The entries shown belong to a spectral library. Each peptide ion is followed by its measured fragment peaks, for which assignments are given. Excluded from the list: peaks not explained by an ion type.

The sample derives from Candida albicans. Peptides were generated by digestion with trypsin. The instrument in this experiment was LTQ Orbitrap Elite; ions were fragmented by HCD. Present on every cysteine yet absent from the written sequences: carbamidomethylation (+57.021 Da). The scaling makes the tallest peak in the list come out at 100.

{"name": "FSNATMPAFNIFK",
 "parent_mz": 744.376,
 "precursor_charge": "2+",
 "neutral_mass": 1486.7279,
 "mzs": [120.082, 129.103, 130.087, 141.103, 147.114, 158.093, 169.098, 186.089, 202.084, 207.114, 217.099, 228.136, 235.109, 262.120, 273.121, 294.183, 316.168, 331.143, 349.153, 375.206, 407.268, 420.189, 430.211, 503.228, 521.312, 526.273, 543.296, 668.385, 819.448, 836.472, 967.513, 1068.557],
 "intensities": [100, 11, 7, 6, 12, 7, 10, 9, 12, 19, 7, 5, 15, 7, 10, 12, 9, 10, 14, 5, 5, 7, 27, 6, 10, 5, 22, 8, 5, 59, 16, 13],
 "label": ["F immonium", "y(1)-H2O", "y(1)-NH3", "int. PA-CO", "y(1)", "int. NA-CO", "int. PA", "int. NA", "int. SN", "a(2)", "b(2)-H2O", "int. NI", "b(2)", "int. FN", "int. SNA", "y(2)", "int. PAF", "b(3)-H2O", "b(3)", "int. FNI", "y(3)", "b(4)", "int. PAFN", "b(5)-H2O", "y(4)", "y(9)-NH3 2+", "int. PAFNI", "y(5)", "y(7)-NH3", "y(7)", "y(8)", "y(9)"]}
Reliability: firm, 99%